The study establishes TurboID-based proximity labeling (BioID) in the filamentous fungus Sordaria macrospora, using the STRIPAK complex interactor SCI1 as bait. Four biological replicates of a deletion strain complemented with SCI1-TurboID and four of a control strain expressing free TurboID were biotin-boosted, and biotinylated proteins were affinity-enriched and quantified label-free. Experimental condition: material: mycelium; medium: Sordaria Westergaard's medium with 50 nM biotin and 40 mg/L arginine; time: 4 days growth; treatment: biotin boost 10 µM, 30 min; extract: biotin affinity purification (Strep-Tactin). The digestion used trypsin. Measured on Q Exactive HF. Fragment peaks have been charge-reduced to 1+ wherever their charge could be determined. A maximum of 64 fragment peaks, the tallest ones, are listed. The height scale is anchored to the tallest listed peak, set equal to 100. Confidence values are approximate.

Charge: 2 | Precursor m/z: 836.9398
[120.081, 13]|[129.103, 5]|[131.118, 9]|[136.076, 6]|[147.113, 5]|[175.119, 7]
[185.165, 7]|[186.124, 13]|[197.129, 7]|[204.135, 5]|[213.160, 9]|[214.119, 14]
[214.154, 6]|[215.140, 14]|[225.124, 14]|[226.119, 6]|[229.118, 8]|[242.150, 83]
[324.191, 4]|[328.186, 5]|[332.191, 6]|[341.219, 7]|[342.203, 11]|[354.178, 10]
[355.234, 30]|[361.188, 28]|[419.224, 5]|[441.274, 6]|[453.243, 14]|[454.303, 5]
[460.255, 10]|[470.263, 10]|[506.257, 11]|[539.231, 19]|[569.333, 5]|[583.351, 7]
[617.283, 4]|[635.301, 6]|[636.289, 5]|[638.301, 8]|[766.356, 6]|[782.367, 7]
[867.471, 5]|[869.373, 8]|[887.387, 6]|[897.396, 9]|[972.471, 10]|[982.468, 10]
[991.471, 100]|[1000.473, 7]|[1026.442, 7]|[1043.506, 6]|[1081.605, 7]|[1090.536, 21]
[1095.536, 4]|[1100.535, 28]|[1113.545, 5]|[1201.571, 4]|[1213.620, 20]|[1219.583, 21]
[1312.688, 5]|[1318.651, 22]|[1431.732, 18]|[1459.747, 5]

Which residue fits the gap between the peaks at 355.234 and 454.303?
Gap 99.069: valine (V), residue mass 99.068.

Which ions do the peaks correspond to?
y1-H2O at 129.103, y1 at 147.113, internal IV-CO at 185.165, internal VP at 197.129, internal IV at 213.160, a2 at 214.154, b2-NH3 at 225.124, internal PQ at 226.119, internal VE at 229.118, b2 at 242.150, internal IVE-H2O at 324.191, internal VEV at 328.186, internal QIV at 341.219, internal IVE at 342.203, internal PQQ at 354.178, b3 at 355.234, y3-H2O at 361.188, internal IVEV at 441.274, internal VPQQ at 453.243, b4 at 454.303, internal QIVE at 470.263, y4 at 539.231, b5 at 583.351, y5 at 638.301, y6 at 766.356, y8 at 991.471, y9 at 1090.536, y10-H2O at 1201.571, y10 at 1219.583, y11 at 1318.651, y12 at 1431.732

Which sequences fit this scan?
IQIVEVPQQVC[+57.0215]MTK
Est. probability: 0.99
Other candidates: none